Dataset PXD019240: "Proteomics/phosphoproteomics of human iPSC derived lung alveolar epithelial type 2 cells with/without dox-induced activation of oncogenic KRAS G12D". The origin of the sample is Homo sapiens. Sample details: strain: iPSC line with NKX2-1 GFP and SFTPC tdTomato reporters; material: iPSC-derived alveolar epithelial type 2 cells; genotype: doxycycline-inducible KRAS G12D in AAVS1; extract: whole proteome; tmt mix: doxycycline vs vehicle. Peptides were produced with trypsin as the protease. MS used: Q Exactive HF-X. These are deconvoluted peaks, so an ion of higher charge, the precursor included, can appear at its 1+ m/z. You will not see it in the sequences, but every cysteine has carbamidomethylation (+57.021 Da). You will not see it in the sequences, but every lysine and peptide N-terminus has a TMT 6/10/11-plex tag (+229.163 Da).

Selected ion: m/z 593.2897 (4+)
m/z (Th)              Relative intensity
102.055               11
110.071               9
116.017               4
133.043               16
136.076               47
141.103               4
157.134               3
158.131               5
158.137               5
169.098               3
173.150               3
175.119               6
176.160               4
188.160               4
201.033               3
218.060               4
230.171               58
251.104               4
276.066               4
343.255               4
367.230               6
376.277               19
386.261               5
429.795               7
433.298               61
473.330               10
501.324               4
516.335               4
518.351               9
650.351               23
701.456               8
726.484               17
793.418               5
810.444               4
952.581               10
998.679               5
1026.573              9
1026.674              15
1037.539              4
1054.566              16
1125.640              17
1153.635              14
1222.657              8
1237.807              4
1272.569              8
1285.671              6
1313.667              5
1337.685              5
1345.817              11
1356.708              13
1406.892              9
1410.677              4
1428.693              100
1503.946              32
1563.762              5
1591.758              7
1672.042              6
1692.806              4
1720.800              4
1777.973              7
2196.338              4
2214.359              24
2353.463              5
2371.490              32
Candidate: HTGERPFVCDYEGCGK (confidence 99%)
Modified residues: only the fixed ones
Molecular formula: C96[13C]8H158N26[15N]2O31S2
Precursor mass error: -0.1 ppm
Protein: Transcription factor IIIA (GTF3A, Q92664)
Position in protein: 64-79
Organism: Homo sapiens
Precursor neutral mass: 2369.130 Da
Residues the ladder does not order: T2-R5, P6-F7, G13-C14
Peak labels:
Imm-E	102.055
Imm-H	110.071
Imm-C(cam)	133.043
Imm-Y	136.076
internal GC	218.060
intact tag	230.171
internal CD	276.066
b(1)	367.230
y(1)	376.277
y(2)	433.298
y(4)	650.351
b(5)-NH3	793.418
b(5)	810.444
a(7)	1026.573
b(7)-NH3	1037.539
b(7)	1054.566
a(8)	1125.640
b(8)	1153.635
a(9)	1285.671
b(9)	1313.667
b(10)-H2O	1410.677
b(10)	1428.693
a(11)	1563.762
b(11)	1591.758
a(12)	1692.806
b(12)	1720.800